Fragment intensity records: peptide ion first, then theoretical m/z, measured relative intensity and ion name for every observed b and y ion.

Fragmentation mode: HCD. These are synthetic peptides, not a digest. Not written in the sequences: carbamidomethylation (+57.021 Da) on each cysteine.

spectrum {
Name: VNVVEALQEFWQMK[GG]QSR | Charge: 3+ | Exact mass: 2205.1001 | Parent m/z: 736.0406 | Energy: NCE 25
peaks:
pk 175.119 4 "y1"; pk 214.119 74 "b2"; pk 262.151 5 "y2"; pk 313.187 48 "b3"
pk 382.198 3 "y5++"; pk 390.210 9 "y3"; pk 412.255 12 "b4"; pk 446.227 2 "y6++"
pk 539.267 7 "y7++"; pk 541.298 6 "b5"; pk 612.335 4 "b6"; pk 612.801 4 "y8++"
pk 632.347 12 "y4"; pk 677.322 3 "y9++"; pk 725.419 3 "b7"; pk 741.351 14 "y10++"
pk 763.388 14 "y5"; pk 797.893 20 "y11++"; pk 833.412 29 "y12++"; pk 891.447 18 "y6"
pk 897.933 87 "y13++"; pk 947.467 100 "y14++"; pk 982.520 4 "b9"; pk 997.002 55 "y15++"
pk 1054.023 13 "y16++"; pk 1077.526 16 "y7"; pk 1224.594 10 "y8"; pk 1353.637 6 "y9"
pk 1481.695 3 "y10"
}

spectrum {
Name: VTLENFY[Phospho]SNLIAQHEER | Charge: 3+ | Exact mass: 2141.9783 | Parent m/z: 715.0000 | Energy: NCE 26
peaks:
pk 175.119 4 "y1"; pk 201.123 31 "b2"; pk 285.635 2 "y4++"; pk 304.162 7 "y2"
pk 385.183 7 "y6++"; pk 433.204 4 "y3"; pk 441.725 4 "y7++"; pk 443.250 10 "b4"
pk 557.293 4 "b5"; pk 570.263 15 "y4"; pk 598.805 9 "y10++"; pk 698.322 14 "y5"
pk 720.319 40 "y11++"; pk 769.359 40 "y6"; pk 793.854 42 "y12++"; pk 850.875 100 "y13++"
pk 855.898 2 "b14++"; pk 882.443 17 "y7"; pk 915.396 71 "y14++"; pk 947.391 3 "b7"
pk 971.938 82 "y15++"; pk 1022.462 22 "y16++"; pk 1148.466 7 "b9"; pk 1261.550 4 "b10"
}

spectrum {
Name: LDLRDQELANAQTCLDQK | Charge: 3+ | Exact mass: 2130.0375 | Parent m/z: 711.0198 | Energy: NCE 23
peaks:
pk 147.113 12 "y1"; pk 229.118 3 "b2"; pk 275.171 21 "y2"; pk 382.684 9 "y6++"
pk 390.198 22 "y3"; pk 435.719 17 "b7++"; pk 446.713 15 "y7++"; pk 482.232 10 "y8++"
pk 492.261 27 "b8++"; pk 503.282 11 "y4"; pk 527.780 26 "b9++"; pk 539.253 14 "y9++"
pk 574.772 11 "y10++"; pk 584.801 45 "b10++"; pk 620.320 100 "b11++"; pk 663.313 36 "y5"
pk 684.349 22 "b12++"; pk 734.873 18 "b13++"; pk 764.361 73 "y6"; pk 870.432 39 "b7"
pk 871.431 17 "b15++"; pk 892.419 61 "y7"; pk 928.944 5 "b16++"; pk 963.456 38 "y8"
pk 983.516 29 "b8"; pk 1054.553 45 "b9"; pk 1077.499 45 "y9"; pk 1148.536 21 "y10"
pk 1168.596 20 "b10"; pk 1239.633 9 "b11"
}